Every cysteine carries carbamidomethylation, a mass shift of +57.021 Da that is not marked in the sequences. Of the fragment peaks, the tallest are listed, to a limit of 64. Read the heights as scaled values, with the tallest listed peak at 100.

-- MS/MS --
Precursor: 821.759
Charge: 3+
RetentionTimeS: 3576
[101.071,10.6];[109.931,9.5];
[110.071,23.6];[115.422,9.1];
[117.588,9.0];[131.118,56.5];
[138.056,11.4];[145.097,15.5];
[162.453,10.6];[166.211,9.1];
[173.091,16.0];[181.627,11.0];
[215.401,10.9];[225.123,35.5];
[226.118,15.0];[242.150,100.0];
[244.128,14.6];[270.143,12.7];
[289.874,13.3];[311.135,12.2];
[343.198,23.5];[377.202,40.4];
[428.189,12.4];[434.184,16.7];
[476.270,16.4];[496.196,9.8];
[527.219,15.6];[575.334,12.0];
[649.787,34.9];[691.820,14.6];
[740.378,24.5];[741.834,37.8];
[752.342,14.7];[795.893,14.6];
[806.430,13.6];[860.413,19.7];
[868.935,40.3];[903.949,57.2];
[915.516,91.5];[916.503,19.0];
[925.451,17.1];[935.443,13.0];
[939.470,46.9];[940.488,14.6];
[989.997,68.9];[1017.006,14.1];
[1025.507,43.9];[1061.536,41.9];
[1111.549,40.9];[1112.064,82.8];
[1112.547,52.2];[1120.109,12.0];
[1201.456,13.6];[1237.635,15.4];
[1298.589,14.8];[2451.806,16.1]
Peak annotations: 377.202 (y3 +TEK), 476.270 (y4 +V), 575.334 (y5 +V), 915.516 (y9), 1237.635 (y12 +ANH), 740.378 (y15++ +GGQ), 903.949 (y18++ +AQQ), 939.470 (y19++ +A), 989.997 (y20++ +T), 1025.507 (y21++ +A), 1111.549 (y23++ +TA), 242.150 (b2 +LQ), 343.198 (b3 +T), 795.893 (y16-NH3++), 1017.006 (y21-NH3++), 225.123 (b2-NH3), 145.097 (TA-CO internal), 173.091 (TA internal), 226.118 (TAA-H2O internal), 244.128 (TAA internal), 270.143 (PTA internal), 101.071 (immonium Q), 110.071 (immonium H)
Interpretation: LQTAATAAQQGGQANHPTAAVVTEK
Est. probability: 0.99
Molecular formula: C103H171N33O37
Theoretical neutral mass: 2462.2514 Da
Intensity explained: 52%
Source protein: Signal transducer and activator of transcription 3 (STAT3, P40763)
Organism: Homo sapiens
Residues the ladder does not order: L1-Q2, A8-Q10, G11-Q13, A14-H16, P17-A20, T23-K25

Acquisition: Source organism: Homo sapiens. Sample details: material: cultured cells; method: SILAC triplex (light, medium, heavy), Q Exactive HCD DDA; mixed cell types: embryonic stem cells, embryonic stem cell-derived MSC, bone marrow-derived MSC; extract: cytosolic protein fraction; fraction: 8. Which fragmentation method? HCD.